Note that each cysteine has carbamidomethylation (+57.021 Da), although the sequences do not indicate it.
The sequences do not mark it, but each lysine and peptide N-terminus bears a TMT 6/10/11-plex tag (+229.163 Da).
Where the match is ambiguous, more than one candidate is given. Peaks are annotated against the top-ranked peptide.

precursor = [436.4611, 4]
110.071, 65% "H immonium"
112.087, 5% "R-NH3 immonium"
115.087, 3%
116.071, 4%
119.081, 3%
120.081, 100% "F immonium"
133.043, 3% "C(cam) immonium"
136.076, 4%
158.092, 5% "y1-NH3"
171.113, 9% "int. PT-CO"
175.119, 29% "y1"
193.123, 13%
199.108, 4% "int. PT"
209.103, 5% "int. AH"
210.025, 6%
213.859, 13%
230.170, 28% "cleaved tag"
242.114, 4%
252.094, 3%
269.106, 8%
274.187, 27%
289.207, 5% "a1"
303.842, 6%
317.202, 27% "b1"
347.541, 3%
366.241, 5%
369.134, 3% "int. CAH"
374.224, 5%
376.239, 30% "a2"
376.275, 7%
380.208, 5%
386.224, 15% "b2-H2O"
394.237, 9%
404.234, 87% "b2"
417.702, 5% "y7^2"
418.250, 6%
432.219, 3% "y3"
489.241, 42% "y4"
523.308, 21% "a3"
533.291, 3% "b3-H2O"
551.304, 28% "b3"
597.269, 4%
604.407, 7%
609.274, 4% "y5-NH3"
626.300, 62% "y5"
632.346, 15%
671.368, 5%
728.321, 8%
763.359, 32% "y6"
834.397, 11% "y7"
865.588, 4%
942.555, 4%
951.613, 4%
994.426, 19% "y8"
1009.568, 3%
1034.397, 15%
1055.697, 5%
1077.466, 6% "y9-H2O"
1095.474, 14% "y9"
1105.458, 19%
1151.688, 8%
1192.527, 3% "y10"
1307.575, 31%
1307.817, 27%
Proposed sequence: SSFPTCAHHGQER
Probability correct: 0.99
Intensity explained: 70%
Cleavages seen: 11 of 12
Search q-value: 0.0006
From protein: E3 ubiquitin-protein ligase HECW2 (HECW2, Q9P2P5)
Species: Homo sapiens
Measured neutral mass: 1741.815 Da
Order taken from the database: Q11-E12

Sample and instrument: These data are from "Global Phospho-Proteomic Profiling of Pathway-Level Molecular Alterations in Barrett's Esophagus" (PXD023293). The specimen is from Homo sapiens. Sample details: material: esophageal biopsy; multiplexed: Barrett's esophagus, paired adjacent normal and non-Barrett's control biopsies. Enzymatic digestion was performed using trypsin. Data were collected on Q Exactive HF-X. Fragment m/z values are singly charged equivalents where a charge could be assigned, and as recorded otherwise.